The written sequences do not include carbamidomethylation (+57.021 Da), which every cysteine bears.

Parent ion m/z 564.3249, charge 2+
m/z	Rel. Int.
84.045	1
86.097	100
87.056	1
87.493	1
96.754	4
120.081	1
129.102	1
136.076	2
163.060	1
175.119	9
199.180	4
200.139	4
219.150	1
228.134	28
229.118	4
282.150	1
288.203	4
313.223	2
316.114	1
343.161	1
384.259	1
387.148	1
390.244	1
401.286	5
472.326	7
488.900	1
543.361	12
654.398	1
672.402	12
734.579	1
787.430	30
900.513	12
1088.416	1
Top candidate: GGIIDEAALLR (confidence 0.99)
Mods: none
Formula: C49H86N14O16
Share of listed intensity explained: 91%
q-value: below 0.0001
Identified fragments: E-18 immonium = 84.045, L/I immonium = 86.097, a2 = 87.056, y1 = 175.119, a3 = 200.139, b3 = 228.134, internal-ID = 229.118, y2 = 288.203, internal-DEA = 316.114, y3-17 = 384.259, internal-DEAA = 387.148, y3 = 401.286, y4 = 472.326, y5 = 543.361, y6-18 = 654.398, y6 = 672.402, y7 = 787.430, y8 = 900.513

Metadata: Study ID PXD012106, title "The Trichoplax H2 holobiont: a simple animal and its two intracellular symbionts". The biological source of the sample is Trichoplax sp. H2. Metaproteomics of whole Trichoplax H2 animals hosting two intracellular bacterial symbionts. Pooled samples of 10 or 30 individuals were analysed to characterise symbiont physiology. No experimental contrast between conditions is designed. Proteolytic enzyme: trypsin. Fragmentation: HCD; instrument: Q Exactive.